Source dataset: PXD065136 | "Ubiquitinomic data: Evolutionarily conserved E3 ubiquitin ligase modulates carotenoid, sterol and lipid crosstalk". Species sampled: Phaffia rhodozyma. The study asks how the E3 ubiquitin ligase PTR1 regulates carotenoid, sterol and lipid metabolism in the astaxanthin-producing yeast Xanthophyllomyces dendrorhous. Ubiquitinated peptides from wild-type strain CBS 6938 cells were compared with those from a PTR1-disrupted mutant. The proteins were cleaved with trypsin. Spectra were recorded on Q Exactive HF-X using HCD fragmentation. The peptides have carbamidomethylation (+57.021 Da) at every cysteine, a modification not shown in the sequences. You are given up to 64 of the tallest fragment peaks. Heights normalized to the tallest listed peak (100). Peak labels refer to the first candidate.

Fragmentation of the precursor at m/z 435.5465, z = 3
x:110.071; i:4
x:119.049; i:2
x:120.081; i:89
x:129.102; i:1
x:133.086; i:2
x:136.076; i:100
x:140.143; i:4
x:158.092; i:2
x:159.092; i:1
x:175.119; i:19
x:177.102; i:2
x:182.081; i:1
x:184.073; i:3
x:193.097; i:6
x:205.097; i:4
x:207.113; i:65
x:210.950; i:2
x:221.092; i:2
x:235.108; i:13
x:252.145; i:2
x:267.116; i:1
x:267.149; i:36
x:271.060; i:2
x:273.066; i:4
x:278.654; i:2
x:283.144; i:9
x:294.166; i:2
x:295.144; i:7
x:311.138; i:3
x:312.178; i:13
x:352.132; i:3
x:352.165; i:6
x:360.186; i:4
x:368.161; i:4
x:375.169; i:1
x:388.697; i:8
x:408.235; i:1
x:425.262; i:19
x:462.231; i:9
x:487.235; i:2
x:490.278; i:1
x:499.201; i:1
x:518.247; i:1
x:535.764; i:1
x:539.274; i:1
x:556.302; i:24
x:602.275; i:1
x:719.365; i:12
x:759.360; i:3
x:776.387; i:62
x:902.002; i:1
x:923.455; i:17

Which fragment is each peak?
175.119 = y1, 312.178 = y2, 425.262 = y3, 556.302 = y4, 278.654 = y4^2+, 719.365 = y5, 360.186 = y5^2+, 776.387 = y6, 388.697 = y6^2+, 923.455 = y7, 462.231 = y7^2+, 535.764 = y8^2+, 235.108 = b2, 158.092 = y1-NH3, 294.166 = y2-H2O, 408.235 = y3-NH3, 539.274 = y4-NH3, 759.360 = y6-NH3, 207.113 = a2, 177.102 = int. FG-CO, 193.097 = int. GY-CO, 205.097 = int. FG, 221.092 = int. GY, 267.149 = int. FF-CO, 283.144 = int. YF-CO, 295.144 = int. FF, 311.138 = int. YF, 352.132 = int. GYM, 352.165 = int. FFG, 368.161 = int. FGY, 499.201 = int. FGYM, 110.071 = imm H, 120.081 = imm F, 136.076 = imm Y

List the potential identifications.
AYFFGYMIHR - 99%

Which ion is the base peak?
Ion: imm Y. m/z: 136.076. Corresponds to the immonium ion of tyrosine.

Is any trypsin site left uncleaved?
No site was missed.

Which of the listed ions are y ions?
y1, y2, y3, y4, y5, y6, y7 and y8.

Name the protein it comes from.
DNA-directed RNA polymerase subunit beta (A0A0F7SIJ8), residues 393 to 402.